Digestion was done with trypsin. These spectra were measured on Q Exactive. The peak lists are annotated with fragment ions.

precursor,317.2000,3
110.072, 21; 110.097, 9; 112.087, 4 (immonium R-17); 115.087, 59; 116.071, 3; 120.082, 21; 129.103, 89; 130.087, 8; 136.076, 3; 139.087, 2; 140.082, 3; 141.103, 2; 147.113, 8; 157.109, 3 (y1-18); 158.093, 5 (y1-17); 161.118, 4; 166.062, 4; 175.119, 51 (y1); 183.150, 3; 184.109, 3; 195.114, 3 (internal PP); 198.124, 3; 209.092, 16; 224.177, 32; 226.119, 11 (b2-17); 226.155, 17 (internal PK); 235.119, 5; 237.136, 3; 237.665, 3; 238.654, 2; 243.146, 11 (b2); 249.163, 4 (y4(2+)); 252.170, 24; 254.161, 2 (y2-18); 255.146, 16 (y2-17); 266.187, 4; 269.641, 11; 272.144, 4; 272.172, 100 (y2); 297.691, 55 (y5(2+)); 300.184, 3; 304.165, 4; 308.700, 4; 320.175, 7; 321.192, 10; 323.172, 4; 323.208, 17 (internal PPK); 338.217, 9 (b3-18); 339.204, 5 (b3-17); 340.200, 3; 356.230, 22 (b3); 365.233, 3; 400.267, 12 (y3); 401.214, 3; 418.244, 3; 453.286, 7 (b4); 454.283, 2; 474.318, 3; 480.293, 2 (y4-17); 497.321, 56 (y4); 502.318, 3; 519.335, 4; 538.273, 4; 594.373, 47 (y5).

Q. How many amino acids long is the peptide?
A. Residues: 8.

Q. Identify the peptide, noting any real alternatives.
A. NKIPPKPR (prob. 98%)

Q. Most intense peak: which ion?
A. At m/z 272.172: y2, corresponding to the last 2 residues (PR), charge 1+.